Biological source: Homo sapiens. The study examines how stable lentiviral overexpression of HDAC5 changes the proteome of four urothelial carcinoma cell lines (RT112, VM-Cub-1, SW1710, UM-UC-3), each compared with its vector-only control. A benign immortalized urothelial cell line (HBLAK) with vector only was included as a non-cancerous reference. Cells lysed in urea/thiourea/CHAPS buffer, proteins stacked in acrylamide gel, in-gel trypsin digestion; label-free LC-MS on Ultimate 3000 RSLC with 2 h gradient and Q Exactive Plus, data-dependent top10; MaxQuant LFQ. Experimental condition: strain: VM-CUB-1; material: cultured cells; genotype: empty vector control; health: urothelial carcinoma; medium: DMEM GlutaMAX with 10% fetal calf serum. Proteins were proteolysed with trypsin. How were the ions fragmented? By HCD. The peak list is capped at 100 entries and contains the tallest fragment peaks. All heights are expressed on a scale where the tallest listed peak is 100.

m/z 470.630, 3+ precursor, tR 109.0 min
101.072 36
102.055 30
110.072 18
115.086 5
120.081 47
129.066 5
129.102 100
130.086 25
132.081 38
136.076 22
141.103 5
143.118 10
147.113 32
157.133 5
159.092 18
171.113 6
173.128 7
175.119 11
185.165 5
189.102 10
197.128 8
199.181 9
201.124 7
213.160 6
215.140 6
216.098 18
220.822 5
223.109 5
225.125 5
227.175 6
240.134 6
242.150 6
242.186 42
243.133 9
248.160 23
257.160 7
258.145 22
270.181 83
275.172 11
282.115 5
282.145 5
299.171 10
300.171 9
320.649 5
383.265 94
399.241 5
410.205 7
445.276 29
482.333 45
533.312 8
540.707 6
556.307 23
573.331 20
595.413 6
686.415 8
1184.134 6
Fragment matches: y1 147.113 | y2 275.172 | y4 445.276 | y5 573.331 | y6 686.415 | b2 270.181 | b3 383.265 | b4 482.333 | b5 595.413 | y1-NH3 130.086 | y2-H2O 257.160 | y2-NH3 258.145 | y5-NH3 556.307 | a1 129.102 | a2 242.186 | GL-CO internal 143.118 | GL internal 171.113 | LV-CO internal 185.165 | LL-CO internal 199.181 | LV internal 213.160 | LE-CO internal 215.140 | LE-H2O internal 225.125 | LL internal 227.175 | LQ internal 242.150 | LE internal 243.133 | LQG internal 299.171 | immonium Q 101.072 | immonium E 102.055
Peptide call: [+57.0215]-VLLVLELQGLQK
Chance of being right: 0.75
Also possible: none of these (prob. 0.25)
Neutral mass: 1408.868 Da